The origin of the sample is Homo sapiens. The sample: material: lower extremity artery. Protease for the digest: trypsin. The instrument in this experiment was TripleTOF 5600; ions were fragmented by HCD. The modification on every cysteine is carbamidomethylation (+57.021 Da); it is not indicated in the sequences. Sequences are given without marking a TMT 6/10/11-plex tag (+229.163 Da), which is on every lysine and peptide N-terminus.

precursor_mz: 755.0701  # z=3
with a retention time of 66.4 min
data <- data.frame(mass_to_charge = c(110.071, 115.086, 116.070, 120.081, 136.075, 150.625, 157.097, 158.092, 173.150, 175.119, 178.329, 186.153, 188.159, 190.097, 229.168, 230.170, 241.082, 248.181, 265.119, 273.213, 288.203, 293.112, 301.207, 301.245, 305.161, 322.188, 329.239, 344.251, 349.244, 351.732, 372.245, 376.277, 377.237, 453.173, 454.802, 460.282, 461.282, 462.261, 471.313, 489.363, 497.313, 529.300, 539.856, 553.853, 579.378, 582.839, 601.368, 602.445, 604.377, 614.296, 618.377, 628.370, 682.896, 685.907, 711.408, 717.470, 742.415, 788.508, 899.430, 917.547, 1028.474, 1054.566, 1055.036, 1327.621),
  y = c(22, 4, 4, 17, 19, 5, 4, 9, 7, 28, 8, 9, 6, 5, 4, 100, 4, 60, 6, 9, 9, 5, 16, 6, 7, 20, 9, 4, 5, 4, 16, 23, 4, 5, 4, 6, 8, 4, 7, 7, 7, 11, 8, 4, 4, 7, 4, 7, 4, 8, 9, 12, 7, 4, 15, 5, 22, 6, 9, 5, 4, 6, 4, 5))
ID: FKTTGLEEGVEYEFR
ID confidence: 99%
Other candidates: none
Modified residues: only the fixed ones; Elemental formula: C98[13C]8H161N21[15N]2O31; Mass error: -2.3 ppm; Matched intensity: 43%; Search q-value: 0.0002; Taxon: Homo sapiens; Observed mass: 2262.188 Da
Fragment ions: {"F immonium": 120.081, "Y immonium": 136.075, "y1-17": 158.092, "y1": 175.119, "tag ion": 230.170, "y2-17": 305.161, "y2": 322.188, "a1": 349.244, "b1": 377.237, "b4-17^2": 460.282, "b5^2": 497.313, "b6^2": 553.853, "y4": 614.296, "b7^2": 618.377, "b8^2": 682.896, "b9^2": 711.408, "b2-17": 717.470, "y7": 899.430, "y8": 1028.474, "y11": 1327.621}